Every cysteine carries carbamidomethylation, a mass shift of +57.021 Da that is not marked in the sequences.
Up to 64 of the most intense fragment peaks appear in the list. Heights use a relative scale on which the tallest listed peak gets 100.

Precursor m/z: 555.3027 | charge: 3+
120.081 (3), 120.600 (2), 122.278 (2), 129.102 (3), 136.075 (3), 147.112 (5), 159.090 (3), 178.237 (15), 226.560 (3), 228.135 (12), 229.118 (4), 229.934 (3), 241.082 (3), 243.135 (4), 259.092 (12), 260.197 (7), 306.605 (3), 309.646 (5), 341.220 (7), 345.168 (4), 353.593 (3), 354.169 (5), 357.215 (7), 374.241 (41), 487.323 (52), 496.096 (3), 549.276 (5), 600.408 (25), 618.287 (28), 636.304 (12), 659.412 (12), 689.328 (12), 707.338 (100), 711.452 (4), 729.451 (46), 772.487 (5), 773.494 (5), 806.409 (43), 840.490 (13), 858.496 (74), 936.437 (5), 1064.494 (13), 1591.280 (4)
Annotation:
y1 147.112
y2 260.197
y3 374.241
y4 487.323
y5 600.408
y6 729.451
y7 858.496
b5 549.276
b6 636.304
b7 707.338
b7++ 354.169
b8 806.409
b10 1064.494
y1-H2O 129.102
y3-NH3 357.215
y6-H2O 711.452
y7-H2O 840.490
b6-H2O 618.287
b6-H2O++ 309.646
b7-H2O 689.328
b7-H2O++ 345.168
internal IN 228.135
internal VE 229.118
internal EE-H2O 241.082
internal EI 243.135
internal EE 259.092
internal IIN 341.220
F immonium 120.081
Candidates:
1. KSDFASAVEEIINLK | 99%
Modifications: none
Chemical formula: C74H122N18O25
Calculated mass: 1662.8829 Da
Precursor mass error: +2.1 ppm
Bonds covered: 10 of 14
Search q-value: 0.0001
Protein match: Tetratricopeptide repeat protein 37 (LOC113507019, A0A7E5WZQ4)
Location: 196-210
Organism: Trichoplusia ni
Neutral mass: 1662.886 Da
Residues the ladder does not order: K1-A5

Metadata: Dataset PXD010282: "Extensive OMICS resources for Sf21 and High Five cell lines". Organisms in this study: Spodoptera frugiperda and Trichoplusia ni. Conditions of this sample: strain: High Five; material: cells; extract: tryptic peptides, high pH reversed-phase prefractionated; method: MaxQuant Andromeda peak list, HCD FTMS. Proteolysis was carried out with trypsin. Peaks come from MaxQuant's processed lists, in which most multiply charged fragments are given as 1+.